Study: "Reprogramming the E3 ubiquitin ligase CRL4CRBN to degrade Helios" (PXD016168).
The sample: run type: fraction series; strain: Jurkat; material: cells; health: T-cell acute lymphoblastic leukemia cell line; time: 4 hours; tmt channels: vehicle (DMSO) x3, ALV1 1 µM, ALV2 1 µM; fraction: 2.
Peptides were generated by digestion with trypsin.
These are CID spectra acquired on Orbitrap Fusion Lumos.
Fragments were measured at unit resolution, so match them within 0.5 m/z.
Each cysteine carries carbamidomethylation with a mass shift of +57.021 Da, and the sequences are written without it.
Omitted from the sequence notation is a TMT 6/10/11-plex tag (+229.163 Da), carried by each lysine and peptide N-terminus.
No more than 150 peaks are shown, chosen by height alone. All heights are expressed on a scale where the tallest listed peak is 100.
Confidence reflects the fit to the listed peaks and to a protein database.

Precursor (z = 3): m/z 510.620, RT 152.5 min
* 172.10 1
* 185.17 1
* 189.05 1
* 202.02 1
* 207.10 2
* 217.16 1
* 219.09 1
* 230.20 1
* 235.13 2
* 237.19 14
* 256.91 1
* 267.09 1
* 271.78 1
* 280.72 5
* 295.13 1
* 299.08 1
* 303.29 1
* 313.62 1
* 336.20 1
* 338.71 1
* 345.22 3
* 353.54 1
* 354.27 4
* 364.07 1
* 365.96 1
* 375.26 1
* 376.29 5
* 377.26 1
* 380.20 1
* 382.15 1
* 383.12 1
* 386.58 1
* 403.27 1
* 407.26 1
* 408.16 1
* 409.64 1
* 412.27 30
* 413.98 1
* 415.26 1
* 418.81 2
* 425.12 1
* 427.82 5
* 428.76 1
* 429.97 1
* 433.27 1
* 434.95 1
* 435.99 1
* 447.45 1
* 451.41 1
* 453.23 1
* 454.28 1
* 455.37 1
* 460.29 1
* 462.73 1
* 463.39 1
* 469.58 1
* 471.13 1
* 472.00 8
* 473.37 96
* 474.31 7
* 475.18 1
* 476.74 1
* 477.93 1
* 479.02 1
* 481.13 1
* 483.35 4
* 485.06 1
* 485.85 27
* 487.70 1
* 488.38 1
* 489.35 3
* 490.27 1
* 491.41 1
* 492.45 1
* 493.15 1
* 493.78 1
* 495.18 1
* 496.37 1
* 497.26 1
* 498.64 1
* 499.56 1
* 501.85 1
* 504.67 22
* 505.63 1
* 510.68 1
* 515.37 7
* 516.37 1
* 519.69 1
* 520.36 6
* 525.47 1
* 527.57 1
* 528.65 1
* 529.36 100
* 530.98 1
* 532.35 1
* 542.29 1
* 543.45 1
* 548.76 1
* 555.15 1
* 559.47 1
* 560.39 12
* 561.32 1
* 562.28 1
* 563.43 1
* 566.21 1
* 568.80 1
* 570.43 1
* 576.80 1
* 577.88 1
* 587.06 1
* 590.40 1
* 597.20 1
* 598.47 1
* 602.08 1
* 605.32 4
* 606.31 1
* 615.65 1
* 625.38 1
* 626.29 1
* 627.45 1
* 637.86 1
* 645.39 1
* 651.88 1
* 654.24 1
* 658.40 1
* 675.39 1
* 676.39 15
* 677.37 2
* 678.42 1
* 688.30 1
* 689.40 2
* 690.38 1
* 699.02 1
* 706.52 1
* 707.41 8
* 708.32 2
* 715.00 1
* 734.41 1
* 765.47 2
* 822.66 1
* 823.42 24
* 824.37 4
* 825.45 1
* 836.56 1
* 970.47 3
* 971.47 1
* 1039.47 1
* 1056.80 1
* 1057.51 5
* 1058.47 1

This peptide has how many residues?
9 residues.

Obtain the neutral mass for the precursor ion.
1528.838 Da, the result of (m/z minus 1.00728) times 3.

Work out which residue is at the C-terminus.
Lysine (K).

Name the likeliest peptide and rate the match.
DFLAM[Oxidation]FSPK (99%)

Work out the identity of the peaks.
237.19 = y2++, 280.72 = y3++, 345.22 = b1, 354.27 = y4++, 376.29 = y1, 377.26 = y1 isotope, 412.27 = b5++, 427.82 = y5++, 473.37 = y2, 485.85 = b6++, 504.67 = precursor-H2O+++, 529.36 = b7++, 560.39 = y3, 561.32 = y3 isotope, 605.32 = b3, 606.31 = b3 isotope, 676.39 = b4, 677.37 = b4 isotope, 707.41 = y4, 708.32 = y4 isotope, 823.42 = b5, 824.37 = b5 isotope, 970.47 = b6, 971.47 = b6 isotope, 1057.51 = b7, 1058.47 = b7 isotope

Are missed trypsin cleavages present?
None.

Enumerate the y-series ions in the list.
y1, y2, y3, y4 and y5.